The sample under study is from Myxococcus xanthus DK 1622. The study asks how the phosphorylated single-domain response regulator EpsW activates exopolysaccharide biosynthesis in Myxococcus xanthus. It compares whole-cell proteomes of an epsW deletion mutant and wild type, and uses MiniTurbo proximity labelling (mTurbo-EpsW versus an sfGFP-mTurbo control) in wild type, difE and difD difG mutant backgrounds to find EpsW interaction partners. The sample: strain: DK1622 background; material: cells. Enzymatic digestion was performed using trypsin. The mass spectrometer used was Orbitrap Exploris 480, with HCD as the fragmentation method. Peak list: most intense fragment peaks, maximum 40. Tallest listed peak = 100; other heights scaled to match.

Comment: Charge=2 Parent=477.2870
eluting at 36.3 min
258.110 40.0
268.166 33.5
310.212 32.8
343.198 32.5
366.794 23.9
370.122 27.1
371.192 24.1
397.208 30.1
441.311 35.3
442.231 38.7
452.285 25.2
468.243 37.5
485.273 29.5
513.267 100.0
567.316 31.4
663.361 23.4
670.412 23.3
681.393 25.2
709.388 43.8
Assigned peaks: b(6) 513.267, b(8) 709.388, b(3) 258.110, b(5) 442.231, y(4) 441.311, internal APV 268.166, internal PVL 310.212, a(4) 343.198, a(6) 485.273, a(8) 681.393, b(4) 371.192
Ranking:
1) AEGLAAPVLL (confident, 99%)
Elemental formula: C44H76N10O13; Mass error: +0.1 ppm; Explained intensity: 66%; Protein match: Response regulator/GGDEF domain protein (MXAN_5340, Q1D1I3); Protein's organism: Myxococcus xanthus; Neutral mass: 952.559 Da; Termini: one end was not made by the enzyme